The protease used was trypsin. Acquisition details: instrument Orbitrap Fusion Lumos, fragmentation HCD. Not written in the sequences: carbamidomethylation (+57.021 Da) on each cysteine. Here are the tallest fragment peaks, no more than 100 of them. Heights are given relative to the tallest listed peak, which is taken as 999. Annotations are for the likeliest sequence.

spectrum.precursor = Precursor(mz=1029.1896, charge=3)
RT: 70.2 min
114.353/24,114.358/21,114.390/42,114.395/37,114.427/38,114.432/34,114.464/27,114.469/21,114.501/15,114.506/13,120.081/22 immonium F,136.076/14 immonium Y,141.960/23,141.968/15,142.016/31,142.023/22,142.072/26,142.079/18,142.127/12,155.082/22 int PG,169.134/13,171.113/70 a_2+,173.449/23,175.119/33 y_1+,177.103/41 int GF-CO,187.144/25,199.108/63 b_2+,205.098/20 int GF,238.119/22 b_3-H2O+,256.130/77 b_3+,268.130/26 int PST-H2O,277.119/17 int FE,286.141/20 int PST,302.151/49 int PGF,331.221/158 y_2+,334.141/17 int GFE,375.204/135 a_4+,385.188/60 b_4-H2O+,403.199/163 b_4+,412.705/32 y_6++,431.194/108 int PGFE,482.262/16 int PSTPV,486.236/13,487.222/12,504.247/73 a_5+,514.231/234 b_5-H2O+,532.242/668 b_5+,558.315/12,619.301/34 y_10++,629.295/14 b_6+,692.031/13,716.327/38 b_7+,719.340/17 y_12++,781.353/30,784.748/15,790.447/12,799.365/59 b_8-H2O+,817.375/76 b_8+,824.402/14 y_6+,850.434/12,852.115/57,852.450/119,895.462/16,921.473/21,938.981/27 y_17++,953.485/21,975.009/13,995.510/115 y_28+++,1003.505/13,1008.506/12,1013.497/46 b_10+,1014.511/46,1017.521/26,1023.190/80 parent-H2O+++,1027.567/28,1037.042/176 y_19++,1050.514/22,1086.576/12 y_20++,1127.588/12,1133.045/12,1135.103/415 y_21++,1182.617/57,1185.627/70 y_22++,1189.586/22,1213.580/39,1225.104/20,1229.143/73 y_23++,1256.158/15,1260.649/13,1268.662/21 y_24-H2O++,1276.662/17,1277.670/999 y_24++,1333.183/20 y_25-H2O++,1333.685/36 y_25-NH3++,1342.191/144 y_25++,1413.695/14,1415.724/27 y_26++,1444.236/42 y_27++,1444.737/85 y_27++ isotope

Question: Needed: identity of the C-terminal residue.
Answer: The residue is arginine (R).

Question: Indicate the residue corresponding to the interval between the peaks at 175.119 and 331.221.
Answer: Gap: 156.102 | Match: arginine (R) | Residue mass: 156.101

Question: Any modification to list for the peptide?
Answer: The answer is no.

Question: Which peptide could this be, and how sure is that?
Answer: TPGFEPSTPVPVGGVILAEGNIEYNTDRR - secure, 99%